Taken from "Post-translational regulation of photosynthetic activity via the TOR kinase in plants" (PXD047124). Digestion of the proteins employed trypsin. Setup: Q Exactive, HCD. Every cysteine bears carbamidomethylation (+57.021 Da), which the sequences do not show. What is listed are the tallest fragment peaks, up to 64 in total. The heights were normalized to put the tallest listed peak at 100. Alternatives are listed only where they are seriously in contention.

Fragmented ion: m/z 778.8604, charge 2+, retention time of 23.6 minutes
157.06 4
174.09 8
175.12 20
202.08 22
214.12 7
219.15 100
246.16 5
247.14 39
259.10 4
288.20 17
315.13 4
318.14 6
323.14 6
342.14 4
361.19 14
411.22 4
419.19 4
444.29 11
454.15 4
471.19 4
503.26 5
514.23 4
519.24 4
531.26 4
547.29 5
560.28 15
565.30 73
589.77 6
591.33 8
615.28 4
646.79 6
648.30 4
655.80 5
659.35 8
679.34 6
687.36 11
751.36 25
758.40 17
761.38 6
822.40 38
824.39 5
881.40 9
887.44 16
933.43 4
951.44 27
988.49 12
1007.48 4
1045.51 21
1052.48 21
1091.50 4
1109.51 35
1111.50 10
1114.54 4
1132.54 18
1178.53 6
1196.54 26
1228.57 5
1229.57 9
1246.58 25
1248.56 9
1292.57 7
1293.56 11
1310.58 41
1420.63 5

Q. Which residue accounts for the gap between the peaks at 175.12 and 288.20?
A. The step is 113.08; leucine or isoleucine (L/I) has residue mass 113.08 and matches it.

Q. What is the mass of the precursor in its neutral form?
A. The m/z less the proton mass (1.00728), all multiplied by 2, is 1555.706 Da.

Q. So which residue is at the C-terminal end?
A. The residue is arginine (R).

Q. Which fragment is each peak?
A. y(1) +R 175.12, y(2) +L 288.20, y(4) +GV 444.29, y(5) +M[Oxidation] 591.33, y(6) +C 751.36, y(7) +A 822.40, y(8) +E 951.44, y(9) +T 1052.48, y(10) +G 1109.51, y(11) +S 1196.54, y(12) +N 1310.58, y(12)^2 655.80, b(2) +FV 247.14, b(3) +N 361.19, y(6)-CH4SO 687.36, y(7)-CH4SO 758.40, y(8)-CH4SO 887.44, y(8)-H2O 933.43, y(9)-CH4SO 988.49, y(10)-CH4SO 1045.51, y(10)-H2O 1091.50, y(11)-CH4SO 1132.54, y(11)-H2O 1178.53, y(11)-H2O^2 589.77, y(12)-CH4SO 1246.58, y(12)-H2O 1292.57, y(12)-NH3 1293.56, y(12)-H2O^2 646.79, a(2) 219.15, int NS-CO 174.09, int NS 202.08, int VN 214.12, int NSG 259.10

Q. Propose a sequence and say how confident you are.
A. FVNSGTEACM[Oxidation]GVLR (99%)